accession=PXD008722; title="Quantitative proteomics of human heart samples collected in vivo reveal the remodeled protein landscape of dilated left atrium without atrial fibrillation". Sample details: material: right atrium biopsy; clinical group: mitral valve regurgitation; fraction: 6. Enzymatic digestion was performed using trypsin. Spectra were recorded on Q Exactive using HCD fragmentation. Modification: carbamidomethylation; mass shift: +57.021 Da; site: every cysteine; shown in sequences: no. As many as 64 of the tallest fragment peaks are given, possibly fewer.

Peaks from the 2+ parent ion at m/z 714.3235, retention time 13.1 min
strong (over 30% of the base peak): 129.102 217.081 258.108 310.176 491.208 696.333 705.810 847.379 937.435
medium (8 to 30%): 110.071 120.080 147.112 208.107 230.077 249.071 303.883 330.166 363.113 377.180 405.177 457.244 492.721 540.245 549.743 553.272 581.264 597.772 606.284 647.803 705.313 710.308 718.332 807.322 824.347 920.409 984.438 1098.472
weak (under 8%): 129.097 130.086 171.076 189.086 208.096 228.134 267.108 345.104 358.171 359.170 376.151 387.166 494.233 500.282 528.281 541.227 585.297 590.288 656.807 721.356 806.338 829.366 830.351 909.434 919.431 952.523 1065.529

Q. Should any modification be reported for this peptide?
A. None to report.

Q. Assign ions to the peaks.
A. 249.071 (y2), 363.113 (y4), 491.208 (y5), 718.332 (y7), 847.379 (y8), 984.438 (y9), 492.721 (y9 2+), 1098.472 (y10), 549.743 (y10 2+), 606.284 (y11 2+), 217.081 (b2), 330.166 (b3), 581.264 (b5), 710.308 (b6), 824.347 (b7), 937.435 (b8), 1065.529 (b9), 590.288 (b11 2+), 647.803 (b12 2+), 345.104 (y4-H2O), 829.366 (y8-H2O), 830.351 (y8-NH3), 541.227 (y10-NH3 2+), 597.772 (y11-NH3 2+), 806.338 (b7-H2O), 807.322 (b7-NH3), 919.431 (b8-H2O), 920.409 (b8-NH3), 553.272 (b10-NH3 2+), 189.086 (a2), 909.434 (a8), 705.313 (precursor-H2O 2+), 705.810 (precursor-NH3 2+), 228.134 (int LN), 230.077 (int GGD), 267.108 (int HE), 358.171 (int KGGD), 494.233 (int LNHE), 110.071 (H immonium)

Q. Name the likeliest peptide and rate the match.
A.
* TDLNHENLKGGDD: 99%

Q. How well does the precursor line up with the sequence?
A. The deviation from the calculated m/z of 714.3235 is 0.0 ppm.

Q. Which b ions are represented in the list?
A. b2, b3, b5, b6, b7, b8, b9, b11 and b12.

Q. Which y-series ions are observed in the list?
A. y2, y4, y5, y7, y8, y9, y10 and y11.

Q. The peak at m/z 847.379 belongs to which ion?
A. The peak at m/z 847.379 is assigned to y8, which represents the last 8 residues (ENLKGGDD), charge 1+.